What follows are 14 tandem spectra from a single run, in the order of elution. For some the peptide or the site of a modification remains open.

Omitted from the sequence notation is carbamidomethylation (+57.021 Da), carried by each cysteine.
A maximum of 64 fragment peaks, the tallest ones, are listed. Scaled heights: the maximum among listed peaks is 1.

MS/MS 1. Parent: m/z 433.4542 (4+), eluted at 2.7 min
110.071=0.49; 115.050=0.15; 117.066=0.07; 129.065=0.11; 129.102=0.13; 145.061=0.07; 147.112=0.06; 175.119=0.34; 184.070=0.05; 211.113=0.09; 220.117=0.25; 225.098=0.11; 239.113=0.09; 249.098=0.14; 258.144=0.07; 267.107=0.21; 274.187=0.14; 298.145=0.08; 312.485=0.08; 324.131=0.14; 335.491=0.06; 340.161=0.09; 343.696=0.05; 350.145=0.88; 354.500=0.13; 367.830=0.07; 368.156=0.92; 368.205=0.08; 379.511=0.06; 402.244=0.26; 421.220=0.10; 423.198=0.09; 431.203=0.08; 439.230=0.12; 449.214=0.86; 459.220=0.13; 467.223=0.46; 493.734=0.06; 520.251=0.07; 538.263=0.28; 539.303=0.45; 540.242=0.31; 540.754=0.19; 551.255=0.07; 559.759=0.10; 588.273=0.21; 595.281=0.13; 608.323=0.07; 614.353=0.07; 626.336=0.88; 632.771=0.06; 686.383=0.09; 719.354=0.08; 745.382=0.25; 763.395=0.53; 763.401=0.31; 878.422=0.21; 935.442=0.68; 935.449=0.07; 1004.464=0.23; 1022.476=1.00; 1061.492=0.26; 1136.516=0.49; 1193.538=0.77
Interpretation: not identified

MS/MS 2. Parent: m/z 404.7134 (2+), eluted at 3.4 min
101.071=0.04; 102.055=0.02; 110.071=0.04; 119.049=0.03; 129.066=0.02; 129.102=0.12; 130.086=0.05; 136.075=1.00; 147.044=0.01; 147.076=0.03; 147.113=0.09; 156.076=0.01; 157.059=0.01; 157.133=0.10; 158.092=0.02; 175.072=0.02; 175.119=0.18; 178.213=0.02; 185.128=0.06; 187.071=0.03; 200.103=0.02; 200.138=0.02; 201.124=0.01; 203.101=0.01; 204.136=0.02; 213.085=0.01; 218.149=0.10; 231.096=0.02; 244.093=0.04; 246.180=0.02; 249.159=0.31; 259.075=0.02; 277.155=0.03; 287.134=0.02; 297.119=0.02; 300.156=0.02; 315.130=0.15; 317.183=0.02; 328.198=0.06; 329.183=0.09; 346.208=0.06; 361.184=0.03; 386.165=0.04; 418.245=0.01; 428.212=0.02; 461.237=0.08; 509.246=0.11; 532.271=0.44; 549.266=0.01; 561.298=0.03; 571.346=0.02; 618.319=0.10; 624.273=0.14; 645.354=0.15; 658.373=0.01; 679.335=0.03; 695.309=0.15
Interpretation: YLADQAK
Confidence in the match: 95%
Marked peaks: immonium Q = 101.07 | y1-H2O = 129.10 | y1-NH3 = 130.09 | immonium Y = 136.08 | y1 = 147.11 | int. LA-CO = 157.13 | int. LA = 185.13 | int. AD = 187.07 | int. QA = 200.10 | y2-H2O = 200.14 | y2-NH3 = 201.12 | y2 = 218.15 | int. DQ = 244.09 | a2 = 249.16 | b2 = 277.16 | int. LAD = 300.16 | int. ADQ = 315.13 | y3-H2O = 328.20 | y3-NH3 = 329.18 | y3 = 346.21 | int. ADQA = 386.17 | int. LADQ = 428.21 | y4 = 461.24 | y5 = 532.27 | y6 = 645.35

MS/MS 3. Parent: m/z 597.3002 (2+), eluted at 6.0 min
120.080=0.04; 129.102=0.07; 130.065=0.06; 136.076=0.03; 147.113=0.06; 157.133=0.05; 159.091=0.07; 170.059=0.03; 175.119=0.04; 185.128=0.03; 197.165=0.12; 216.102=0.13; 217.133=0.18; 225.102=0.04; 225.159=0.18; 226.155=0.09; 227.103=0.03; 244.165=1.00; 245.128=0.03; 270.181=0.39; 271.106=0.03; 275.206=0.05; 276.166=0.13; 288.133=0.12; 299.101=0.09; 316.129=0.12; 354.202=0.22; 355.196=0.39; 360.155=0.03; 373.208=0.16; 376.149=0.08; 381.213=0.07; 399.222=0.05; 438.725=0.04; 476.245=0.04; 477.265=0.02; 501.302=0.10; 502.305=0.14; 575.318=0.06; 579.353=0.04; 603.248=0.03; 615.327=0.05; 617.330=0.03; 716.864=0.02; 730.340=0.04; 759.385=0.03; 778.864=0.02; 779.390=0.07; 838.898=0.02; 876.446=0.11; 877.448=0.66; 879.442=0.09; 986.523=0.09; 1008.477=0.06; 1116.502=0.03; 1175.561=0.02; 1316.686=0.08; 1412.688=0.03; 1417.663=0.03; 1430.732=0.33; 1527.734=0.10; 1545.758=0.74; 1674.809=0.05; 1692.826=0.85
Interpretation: no reliable match

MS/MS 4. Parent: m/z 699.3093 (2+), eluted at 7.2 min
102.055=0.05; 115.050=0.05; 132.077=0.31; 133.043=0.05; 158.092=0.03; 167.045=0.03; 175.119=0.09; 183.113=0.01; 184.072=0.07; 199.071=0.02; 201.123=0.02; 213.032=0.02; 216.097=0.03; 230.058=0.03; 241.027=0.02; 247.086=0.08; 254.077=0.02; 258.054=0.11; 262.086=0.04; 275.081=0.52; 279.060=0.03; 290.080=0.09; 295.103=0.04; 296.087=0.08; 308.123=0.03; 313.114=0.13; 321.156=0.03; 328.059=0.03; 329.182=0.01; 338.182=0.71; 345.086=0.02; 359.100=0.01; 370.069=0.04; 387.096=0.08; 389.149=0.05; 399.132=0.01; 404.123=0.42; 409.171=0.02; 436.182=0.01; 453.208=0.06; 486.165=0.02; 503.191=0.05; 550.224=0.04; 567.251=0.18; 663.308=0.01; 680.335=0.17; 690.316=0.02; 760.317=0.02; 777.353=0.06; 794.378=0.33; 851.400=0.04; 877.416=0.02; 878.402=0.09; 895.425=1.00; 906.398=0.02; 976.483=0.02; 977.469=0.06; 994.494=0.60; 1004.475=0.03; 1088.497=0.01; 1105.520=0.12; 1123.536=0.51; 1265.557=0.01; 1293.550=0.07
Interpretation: unknown

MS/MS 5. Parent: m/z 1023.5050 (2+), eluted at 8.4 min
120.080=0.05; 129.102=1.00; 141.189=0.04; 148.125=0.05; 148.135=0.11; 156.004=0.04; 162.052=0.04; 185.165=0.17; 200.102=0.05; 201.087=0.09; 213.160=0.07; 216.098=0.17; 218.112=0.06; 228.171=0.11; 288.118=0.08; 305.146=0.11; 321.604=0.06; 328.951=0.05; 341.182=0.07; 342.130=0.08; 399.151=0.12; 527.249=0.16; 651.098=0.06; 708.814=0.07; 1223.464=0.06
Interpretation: unidentified

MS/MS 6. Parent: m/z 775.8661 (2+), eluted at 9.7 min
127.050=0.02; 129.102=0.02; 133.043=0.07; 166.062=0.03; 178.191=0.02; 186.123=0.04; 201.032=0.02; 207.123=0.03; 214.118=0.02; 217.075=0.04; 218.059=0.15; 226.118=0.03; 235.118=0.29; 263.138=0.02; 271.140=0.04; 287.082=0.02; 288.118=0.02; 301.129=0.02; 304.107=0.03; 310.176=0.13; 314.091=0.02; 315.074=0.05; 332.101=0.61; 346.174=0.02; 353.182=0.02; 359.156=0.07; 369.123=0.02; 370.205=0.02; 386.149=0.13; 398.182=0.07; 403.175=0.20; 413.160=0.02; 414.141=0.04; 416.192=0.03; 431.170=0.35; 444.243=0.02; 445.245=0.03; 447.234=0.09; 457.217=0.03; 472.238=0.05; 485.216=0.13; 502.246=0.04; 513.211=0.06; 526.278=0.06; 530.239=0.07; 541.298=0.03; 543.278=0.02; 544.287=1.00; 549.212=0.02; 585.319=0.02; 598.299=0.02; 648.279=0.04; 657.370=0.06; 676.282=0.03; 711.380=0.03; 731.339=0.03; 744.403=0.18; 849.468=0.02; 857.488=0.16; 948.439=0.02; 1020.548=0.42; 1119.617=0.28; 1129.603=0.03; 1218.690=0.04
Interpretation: no confident match

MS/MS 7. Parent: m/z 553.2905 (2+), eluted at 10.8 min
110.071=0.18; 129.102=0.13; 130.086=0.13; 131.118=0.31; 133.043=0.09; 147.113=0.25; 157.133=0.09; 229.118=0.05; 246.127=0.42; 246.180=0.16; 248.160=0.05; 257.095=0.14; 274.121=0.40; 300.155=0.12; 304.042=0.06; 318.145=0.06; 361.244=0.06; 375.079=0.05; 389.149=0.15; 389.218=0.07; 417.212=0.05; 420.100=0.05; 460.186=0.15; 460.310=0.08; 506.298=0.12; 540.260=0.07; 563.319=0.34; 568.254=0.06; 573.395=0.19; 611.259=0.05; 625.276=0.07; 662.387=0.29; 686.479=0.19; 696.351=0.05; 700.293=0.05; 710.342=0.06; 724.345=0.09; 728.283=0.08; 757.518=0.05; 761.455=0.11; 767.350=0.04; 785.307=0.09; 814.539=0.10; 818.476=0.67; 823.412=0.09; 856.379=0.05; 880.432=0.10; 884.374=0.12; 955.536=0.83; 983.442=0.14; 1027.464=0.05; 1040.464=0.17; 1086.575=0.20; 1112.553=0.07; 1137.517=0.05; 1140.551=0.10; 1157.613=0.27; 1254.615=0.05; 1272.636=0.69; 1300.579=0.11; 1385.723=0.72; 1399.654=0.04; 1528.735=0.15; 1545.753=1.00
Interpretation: not identified

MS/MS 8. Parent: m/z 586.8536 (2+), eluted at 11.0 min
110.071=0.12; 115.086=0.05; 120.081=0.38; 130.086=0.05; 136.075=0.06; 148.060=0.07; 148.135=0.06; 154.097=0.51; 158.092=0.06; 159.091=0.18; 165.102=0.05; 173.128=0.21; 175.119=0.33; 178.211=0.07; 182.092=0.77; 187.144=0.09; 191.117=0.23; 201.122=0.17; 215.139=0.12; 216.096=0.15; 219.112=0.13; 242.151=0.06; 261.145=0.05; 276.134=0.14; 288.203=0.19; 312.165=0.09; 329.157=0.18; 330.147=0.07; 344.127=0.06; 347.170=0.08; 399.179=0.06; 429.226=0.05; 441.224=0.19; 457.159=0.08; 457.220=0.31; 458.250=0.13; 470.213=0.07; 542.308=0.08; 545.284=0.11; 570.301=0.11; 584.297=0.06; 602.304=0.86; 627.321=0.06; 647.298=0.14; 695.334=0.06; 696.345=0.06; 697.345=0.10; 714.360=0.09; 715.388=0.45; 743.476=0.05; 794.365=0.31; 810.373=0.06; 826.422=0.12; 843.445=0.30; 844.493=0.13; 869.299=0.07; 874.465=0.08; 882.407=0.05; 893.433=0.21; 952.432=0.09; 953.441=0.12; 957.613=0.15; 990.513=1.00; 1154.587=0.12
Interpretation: unidentified

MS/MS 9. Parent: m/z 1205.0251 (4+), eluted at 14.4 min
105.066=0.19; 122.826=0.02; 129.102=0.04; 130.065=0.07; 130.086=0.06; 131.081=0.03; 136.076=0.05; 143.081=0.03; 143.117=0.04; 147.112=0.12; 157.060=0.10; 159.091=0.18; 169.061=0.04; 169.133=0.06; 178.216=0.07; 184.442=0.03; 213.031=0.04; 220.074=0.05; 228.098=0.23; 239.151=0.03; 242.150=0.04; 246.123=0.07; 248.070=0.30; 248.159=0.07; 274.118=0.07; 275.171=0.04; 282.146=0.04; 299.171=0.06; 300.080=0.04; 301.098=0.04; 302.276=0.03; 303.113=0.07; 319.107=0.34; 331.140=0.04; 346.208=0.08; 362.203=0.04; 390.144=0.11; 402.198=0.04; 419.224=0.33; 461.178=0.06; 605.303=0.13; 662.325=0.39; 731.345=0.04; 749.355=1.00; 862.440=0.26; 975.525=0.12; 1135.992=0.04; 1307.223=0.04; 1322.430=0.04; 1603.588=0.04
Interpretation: no peptide assigned

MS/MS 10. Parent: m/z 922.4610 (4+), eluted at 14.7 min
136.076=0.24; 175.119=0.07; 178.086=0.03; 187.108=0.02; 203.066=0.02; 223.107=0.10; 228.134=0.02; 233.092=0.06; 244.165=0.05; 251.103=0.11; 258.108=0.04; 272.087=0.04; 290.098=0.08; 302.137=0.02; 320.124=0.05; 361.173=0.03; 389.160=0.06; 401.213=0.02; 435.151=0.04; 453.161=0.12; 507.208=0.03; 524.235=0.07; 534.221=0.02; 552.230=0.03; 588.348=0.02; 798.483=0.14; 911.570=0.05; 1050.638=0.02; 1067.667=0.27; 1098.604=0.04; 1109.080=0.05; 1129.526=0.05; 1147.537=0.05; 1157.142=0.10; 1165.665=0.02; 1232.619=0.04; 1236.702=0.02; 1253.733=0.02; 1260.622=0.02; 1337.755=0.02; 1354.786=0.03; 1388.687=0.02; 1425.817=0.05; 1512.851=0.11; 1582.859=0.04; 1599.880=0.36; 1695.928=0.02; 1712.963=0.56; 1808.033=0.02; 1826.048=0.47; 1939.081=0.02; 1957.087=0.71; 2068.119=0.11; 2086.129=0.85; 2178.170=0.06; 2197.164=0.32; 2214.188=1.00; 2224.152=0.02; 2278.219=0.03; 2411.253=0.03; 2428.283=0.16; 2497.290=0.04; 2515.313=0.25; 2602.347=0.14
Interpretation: none found

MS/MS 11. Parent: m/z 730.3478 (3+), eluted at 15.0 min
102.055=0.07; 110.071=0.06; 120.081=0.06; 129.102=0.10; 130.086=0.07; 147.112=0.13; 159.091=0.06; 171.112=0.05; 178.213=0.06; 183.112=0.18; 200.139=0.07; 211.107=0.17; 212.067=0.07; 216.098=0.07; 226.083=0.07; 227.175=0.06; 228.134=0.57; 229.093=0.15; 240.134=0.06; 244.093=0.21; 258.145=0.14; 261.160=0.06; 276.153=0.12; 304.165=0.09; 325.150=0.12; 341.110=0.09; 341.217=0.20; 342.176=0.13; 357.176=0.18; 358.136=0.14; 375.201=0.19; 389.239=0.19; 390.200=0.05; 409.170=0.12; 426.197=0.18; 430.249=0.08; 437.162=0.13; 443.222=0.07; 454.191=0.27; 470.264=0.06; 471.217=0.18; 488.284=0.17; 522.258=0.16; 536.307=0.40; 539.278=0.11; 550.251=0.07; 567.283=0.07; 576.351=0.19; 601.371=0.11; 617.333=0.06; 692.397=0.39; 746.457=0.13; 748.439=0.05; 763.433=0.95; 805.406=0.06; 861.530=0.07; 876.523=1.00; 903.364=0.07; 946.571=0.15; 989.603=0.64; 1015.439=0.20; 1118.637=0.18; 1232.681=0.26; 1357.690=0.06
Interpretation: no peptide assigned

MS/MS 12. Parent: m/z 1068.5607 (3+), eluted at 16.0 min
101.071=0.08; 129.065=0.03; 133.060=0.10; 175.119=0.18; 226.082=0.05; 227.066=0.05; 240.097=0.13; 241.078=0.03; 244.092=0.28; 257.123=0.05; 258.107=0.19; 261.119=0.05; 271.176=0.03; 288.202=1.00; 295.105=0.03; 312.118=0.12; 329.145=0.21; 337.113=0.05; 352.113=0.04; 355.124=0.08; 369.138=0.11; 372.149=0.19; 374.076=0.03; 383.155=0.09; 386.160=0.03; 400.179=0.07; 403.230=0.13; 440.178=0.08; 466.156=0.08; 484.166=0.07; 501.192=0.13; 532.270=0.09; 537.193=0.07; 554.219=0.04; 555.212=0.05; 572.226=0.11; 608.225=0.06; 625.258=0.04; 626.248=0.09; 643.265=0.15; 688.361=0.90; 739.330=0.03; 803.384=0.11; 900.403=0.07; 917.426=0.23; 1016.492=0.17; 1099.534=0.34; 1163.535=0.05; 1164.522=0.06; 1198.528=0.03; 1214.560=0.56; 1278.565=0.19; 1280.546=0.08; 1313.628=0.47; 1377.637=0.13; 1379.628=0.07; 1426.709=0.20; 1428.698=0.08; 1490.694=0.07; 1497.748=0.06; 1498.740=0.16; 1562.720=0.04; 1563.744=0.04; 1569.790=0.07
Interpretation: no reliable match

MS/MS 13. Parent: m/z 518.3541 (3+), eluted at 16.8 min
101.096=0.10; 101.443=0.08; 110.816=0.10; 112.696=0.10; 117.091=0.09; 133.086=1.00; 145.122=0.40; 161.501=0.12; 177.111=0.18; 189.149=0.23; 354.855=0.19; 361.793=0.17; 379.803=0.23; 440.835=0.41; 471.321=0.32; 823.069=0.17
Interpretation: unknown

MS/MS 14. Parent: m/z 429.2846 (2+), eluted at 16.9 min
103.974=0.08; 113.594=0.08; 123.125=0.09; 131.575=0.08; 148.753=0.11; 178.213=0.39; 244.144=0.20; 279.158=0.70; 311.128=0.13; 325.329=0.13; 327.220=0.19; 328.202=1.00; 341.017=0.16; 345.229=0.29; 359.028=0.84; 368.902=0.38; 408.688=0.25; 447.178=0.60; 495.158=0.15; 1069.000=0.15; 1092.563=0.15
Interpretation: not identified

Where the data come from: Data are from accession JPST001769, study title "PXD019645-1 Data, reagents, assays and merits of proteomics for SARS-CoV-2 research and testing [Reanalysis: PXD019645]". The proteins underwent trypsin digestion. Analysis was carried out on Orbitrap Fusion Lumos.